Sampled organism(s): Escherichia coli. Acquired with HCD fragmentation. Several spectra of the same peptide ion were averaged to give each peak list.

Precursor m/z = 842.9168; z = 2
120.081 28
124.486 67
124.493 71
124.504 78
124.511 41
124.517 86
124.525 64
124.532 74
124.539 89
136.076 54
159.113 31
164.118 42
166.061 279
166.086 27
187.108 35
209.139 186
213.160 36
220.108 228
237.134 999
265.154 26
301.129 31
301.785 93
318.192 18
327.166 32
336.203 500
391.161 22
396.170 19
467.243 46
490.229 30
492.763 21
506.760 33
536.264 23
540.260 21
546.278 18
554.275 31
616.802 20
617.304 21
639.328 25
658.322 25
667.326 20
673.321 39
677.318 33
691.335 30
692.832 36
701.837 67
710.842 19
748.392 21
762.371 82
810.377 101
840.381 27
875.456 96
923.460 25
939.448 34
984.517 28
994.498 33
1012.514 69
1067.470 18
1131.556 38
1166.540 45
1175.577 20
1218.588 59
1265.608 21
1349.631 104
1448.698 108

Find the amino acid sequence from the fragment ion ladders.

Charge 2+ and m/z 842.9168 put the neutral mass of the precursor at 1683.819 Da.

y ions, from the C-terminus, starting at water plus a proton (19.018):
y1 166.086: +147.068 = F
y2 265.154: +99.068 = V
y 673.321: +408.167 = residues left unassigned
y 810.377: +137.056 = H
y 923.460: +113.083 = L/I
y 994.498: +71.038 = A
y 1131.556: +137.058 = H
y 1218.588: +87.032 = S
y 1349.631: +131.043 = M
y 1448.698: +99.067 = V
Whole peptide (MH+) minus the last y ion: 236.13 = a mass that would fit H + V

b series from the N-terminal end, starting value H+ (1.007):
b2 237.134: +236.127 = a mass that would fit H + V
b3 336.203: +99.069 = V
b4 467.243: +131.040 = M
b5 554.275: +87.032 = S
b6 691.335: +137.060 = H
b7 762.371: +71.036 = A
b8 875.456: +113.085 = L/I
b9 1012.514: +137.058 = H
b10 1175.577: +163.063 = Y

Joining the ladders at b 1175.577 and y 265.154: 245.10 = a mass that would fit M + N

What the steps support is [236.127 Da]VMSHALHY[245.10 Da]VF; they leave the rest open. Mass does not tell L from I, so L stands for either.

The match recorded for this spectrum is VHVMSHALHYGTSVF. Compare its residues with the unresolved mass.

236.127 Da is VH, whose residues add up to 236.127.
245.10 Da is GTS, whose residues add up to 245.101.
Total: 1683.819 Da calculated, 1683.819 Da from the precursor.

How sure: 0.99
Fragment annotation:
120.081 → imm F
136.076 → imm Y
159.113 → internal SV-CO
166.086 → y1+
187.108 → internal SV
209.139 → a2+
237.134 → b2+
265.154 → y2+
301.129 → internal HY
318.192 → b3-H2O+
336.203 → b3+
467.243 → b4+
506.760 → b9++
536.264 → b5-H2O+
554.275 → b5+
616.802 → b11++
617.304 → b11++ iso1
658.322 → b12-H2O++
667.326 → b12++
673.321 → y6+
691.335 → b6+
701.837 → b13-H2O++
710.842 → b13++
762.371 → b7+
810.377 → y7+
875.456 → b8+
923.460 → y8+
984.517 → a9+
994.498 → y9+
1012.514 → b9+
1131.556 → y10+
1175.577 → b10+
1218.588 → y11+
1349.631 → y12+
1448.698 → y13+